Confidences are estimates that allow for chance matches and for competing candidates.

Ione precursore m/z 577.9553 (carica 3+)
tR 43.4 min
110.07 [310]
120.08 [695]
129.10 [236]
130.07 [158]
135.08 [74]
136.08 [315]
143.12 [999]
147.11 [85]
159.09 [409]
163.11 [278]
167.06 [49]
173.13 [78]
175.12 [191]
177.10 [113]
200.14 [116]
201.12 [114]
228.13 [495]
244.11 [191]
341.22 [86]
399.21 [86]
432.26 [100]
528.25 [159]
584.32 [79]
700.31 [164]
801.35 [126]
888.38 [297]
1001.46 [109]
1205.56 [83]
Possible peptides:
1. [Carbamidomethyl]-LGIWGFLSTGDEHSR - likely
Neutral mass: 1730.844 Da
Fragment matches: [(143.12, "a1"), (120.08, "imm. F"), (228.13, "b2"), (159.09, "imm. W"), (110.07, "imm. H"), (888.38, "y8"), (175.12, "y1"), (244.11, "int(WG)"), (700.31, "y6"), (528.25, "y4"), (801.35, "y7"), (200.14, "a2"), (201.12, "int(LS)"), (1001.46, "y9"), (341.22, "b3"), (399.21, "y3"), (1205.56, "y11"), (584.32, "b5"), (173.13, "int(LS-CO)")]

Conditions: Organism(s): Equus caballus. Proteolytic enzyme: trypsin. Which instrument? Q Exactive.